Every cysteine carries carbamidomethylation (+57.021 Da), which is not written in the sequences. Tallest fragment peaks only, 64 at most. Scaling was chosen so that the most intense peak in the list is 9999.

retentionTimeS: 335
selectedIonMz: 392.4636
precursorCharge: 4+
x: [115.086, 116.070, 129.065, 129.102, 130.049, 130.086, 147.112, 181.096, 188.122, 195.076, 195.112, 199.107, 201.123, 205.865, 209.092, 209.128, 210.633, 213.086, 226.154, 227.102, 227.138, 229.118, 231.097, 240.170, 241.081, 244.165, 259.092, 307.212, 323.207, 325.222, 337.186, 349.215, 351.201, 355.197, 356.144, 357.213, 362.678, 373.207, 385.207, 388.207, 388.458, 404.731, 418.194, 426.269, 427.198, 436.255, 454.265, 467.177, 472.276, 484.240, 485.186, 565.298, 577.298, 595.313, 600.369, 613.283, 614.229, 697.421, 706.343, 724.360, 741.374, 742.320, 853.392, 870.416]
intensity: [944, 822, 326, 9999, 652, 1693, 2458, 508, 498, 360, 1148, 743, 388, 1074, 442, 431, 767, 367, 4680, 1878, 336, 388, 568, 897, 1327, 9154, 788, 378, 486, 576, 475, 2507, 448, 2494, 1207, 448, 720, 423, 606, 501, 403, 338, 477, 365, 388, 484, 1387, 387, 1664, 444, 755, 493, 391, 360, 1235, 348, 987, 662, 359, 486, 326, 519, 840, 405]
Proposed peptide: KKPEEEEPKVEPK (near certain)
Intensity explained: 79%
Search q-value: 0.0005
From protein: Titin (Ttn, A2ASS6)
Residues: 12746-12758
Organism: Mus musculus
Precursor neutral mass: 1565.825 Da
Peaks accounted for: 147.11: y1, 244.17: y2, 373.21: y3, 472.28: y4, 600.37: y5, 697.42: y6, 349.22: y6++, 129.10: b2++, 741.37: b6, 870.42: b7, 484.24: b8++, 130.09: y1-NH3, 226.15: y2-H2O, 227.14: y2-NH3, 355.20: y3-H2O, 454.27: y4-H2O, 404.73: y7-H2O++, 240.17: b2-NH3, 595.31: b5-NH3, 362.68: b6-NH3++, 853.39: b7-NH3, 427.20: b7-NH3++, 388.21: parent-NH3++++, 199.11: internal-PE-CO, 201.12: internal-VE-CO, 209.09: internal-PE-H2O, 227.10: internal-PE, 229.12: internal-VE, 231.10: internal-EE-CO, 241.08: internal-EE-H2O, 259.09: internal-EE, 325.22: internal-PKV, 356.14: internal-PEE, 357.21: internal-KVE, 485.19: internal-PEEE, 614.23: internal-PEEEE, 388.46: parent-NH3++++ isotope

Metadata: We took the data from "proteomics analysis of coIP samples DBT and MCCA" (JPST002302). The sample material stems from Mus musculus. Protease used: trypsin. How were the spectra acquired? On Q Exactive, using HCD.